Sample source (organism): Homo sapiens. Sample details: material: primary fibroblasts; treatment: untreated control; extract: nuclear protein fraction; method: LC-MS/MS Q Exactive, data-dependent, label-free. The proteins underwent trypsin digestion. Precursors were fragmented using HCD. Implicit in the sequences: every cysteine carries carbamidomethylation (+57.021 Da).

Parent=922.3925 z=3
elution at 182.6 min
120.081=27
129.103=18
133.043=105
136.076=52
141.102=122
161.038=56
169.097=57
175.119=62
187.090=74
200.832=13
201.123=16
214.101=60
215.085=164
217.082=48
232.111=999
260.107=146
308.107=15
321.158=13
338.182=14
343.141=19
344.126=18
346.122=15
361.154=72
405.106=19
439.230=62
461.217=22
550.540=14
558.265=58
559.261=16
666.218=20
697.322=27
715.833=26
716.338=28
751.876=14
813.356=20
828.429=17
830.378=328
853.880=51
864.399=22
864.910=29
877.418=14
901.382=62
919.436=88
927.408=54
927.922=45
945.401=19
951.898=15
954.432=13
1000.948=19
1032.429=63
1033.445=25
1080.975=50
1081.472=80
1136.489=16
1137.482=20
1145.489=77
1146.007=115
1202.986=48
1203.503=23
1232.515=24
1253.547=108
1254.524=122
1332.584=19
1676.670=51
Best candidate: CVTDECFFFERLESN[+0.9840]NYNTYR, 98%
Modifications: deamidation on N15
Monoisotopic mass: 2764.1534 Da
Mass error: +0.8 ppm
Bond coverage: 15 of 20
Protein: Fibroblast growth factor 2 (FGF2, P09038)
Taxon: Homo sapiens
Neutral mass: 2764.156 Da
Identified fragments: imm. F 120.081, a1 133.043, imm. Y 136.076, y1 175.119, internal VT 201.123, internal TD 217.082, a2 232.111, b2 260.107, internal CF 308.107, y2-NH3 321.158, y2 338.182, b3-H2O 343.141, internal TDE 346.122, b3 361.154, internal DEC 405.106, y3 439.230, y11^2+ 715.833, y5 716.338, y6-NH3 813.356, y6 830.378, y13^2+ 853.880, y14^2+ 927.408, y7 945.401, y15^2+ 1000.948, y8 1032.429, y16^2+ 1080.975, y16^2+ iso1 1081.472, y17-H2O^2+ 1136.489, y17^2+ 1145.489, y19^2+ 1253.547